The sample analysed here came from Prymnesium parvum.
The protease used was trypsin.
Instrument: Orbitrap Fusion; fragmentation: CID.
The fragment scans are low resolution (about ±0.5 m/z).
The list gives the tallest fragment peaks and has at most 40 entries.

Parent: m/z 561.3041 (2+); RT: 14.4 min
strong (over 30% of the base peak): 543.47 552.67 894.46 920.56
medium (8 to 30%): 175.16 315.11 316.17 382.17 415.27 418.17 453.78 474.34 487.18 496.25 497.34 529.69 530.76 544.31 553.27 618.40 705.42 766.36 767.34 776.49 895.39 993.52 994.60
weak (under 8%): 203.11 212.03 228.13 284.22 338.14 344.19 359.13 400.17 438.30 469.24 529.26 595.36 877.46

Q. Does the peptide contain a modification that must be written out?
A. No, nothing to report.

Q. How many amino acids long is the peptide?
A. The peptide is 10 residues long.

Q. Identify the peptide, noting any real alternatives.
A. KVQGNVTYGR
P(correct): 99%

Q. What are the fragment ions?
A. {"y1": 175.16, "y4": 496.25, "y5": 595.36, "y7": 766.36, "y8": 894.46, "y9": 993.52, "b2": 228.13, "b9++": 474.34, "y8-NH3": 877.46, "b3-H2O": 338.14, "precursor-H2O++": 552.67, "precursor-NH3++": 553.27, "y7 13C": 767.34, "y8 13C": 895.39, "y9 13C": 994.60}

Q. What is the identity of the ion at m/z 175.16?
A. m/z 175.16 = y1; the last residue (R), charge 1+.

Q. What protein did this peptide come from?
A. Uncharacterized protein (AB1Y20_017930, A0AB34JM08), residues 325 to 334.

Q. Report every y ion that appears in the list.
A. y1, y4, y5, y7, y8 and y9.

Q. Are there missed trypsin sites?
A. 1 missed: after K1.